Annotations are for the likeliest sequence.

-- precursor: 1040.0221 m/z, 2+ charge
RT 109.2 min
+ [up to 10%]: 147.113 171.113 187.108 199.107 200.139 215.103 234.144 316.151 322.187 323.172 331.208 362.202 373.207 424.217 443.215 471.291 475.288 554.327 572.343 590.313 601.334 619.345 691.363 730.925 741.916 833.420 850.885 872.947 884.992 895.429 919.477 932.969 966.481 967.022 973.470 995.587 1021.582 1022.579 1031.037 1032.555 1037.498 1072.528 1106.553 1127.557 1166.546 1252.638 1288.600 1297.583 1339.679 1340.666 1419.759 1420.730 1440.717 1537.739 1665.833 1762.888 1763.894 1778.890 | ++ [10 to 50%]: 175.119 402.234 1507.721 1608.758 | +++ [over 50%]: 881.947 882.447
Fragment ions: 175.119: y1 +R, 331.208: y3 +VG, 895.429: y9, 1037.498: y11 +AA, 1166.546: y12 +E, 1297.583: y13 +M, 1507.721: y15 +PL, 1608.758: y16 +T, 1778.890: y18 +GL, 200.139: b2 +AK, 471.291: b5 +TGL, 572.343: b6 +T, 554.327: b6-H2O, 1031.037: precursor-H2O^2, 373.207: internal TGLT
Rank 1: AKTGLTPLMEAASGGYAEVGR - 90%
Elemental formula: C89H147N25O30S
Calculated monoisotopic mass: 2078.0466 Da
Backbone bonds with an ion: 10 of 20
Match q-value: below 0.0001
Order taken from the database: A1-K2, G4-L5, P7-L8, S13-E18, V19-G20
Further peaks fit a co-eluting peptide: DVTPPQTSGYIEVTDLQSK/2 at m/z 1039.52, with 147.113: y1, 215.103: b2, 234.144: y2, 316.151: b3, 362.202: y3, 475.288: y4, 590.313: y5, 691.363: y6, 919.477: y8, 1032.555: y9, 1252.638: y11, 1288.600: b12, 1339.679: y12, 1440.717: y13, 1665.833: y15, 1762.888: y16

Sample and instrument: The study covers Homo sapiens and Mus musculus. For digestion, trypsin was used. For these measurements the instrument was Q Exactive.